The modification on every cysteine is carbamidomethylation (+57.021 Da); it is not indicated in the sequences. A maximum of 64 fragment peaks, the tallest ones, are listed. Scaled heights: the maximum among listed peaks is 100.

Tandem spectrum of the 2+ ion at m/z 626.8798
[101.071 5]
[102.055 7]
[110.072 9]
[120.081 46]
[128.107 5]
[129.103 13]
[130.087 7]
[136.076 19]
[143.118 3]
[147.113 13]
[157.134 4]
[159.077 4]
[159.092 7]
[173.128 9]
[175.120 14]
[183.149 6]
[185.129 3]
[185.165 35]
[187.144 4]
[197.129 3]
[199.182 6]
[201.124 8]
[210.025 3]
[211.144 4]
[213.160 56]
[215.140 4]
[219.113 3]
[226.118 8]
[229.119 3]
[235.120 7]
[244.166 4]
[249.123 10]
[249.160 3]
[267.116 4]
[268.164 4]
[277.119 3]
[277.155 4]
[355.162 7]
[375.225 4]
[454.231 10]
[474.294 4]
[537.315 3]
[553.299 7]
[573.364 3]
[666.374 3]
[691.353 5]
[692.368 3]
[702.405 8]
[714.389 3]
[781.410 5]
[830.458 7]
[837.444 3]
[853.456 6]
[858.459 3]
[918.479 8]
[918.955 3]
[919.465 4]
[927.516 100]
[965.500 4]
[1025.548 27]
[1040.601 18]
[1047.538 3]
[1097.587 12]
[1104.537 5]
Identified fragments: 147.113 [y1], 375.225 [y3], 474.294 [y4], 573.364 [y5], 702.405 [y6], 830.458 [y7], 927.516 [y8], 1040.601 [y9], 213.160 [b2], 129.103 [y1-H2O], 130.087 [y1-NH3], 185.165 [a2], 183.149 [int(LP-CO)], 201.124 [int(EV-CO)], 211.144 [int(LP)], 226.118 [int(PQ)], 229.119 [int(EV)], 355.162 [int(PQE)], 454.231 [int(PQEV)], 553.299 [int(PQEVV)], 101.071 [immonium Q], 102.055 [immonium E]
Candidate: VLLPQEVVLDK, 0.99
Molecular formula: C58H101N13O17; Monoisotopic mass: 1251.7438 Da; Mass error: +1.0 ppm; Explained intensity: 54%; From protein: Cilia- and flagella-associated protein 206 (Tb10.6k15.1760, Q38A96); Protein positions: 992-1002; Species: Trypanosoma brucei; Observed mass: 1251.745 Da; Residues whose order the peaks leave open: V1-L2, L9-D10

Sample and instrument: Sample species: Trypanosoma brucei. The sample: material: cells; time: bloodstream form. Proteins were cut into peptides with trypsin. Instrument = Q Exactive. Multiply charged fragments may be listed at their singly charged m/z, since the data were charge-deconvoluted.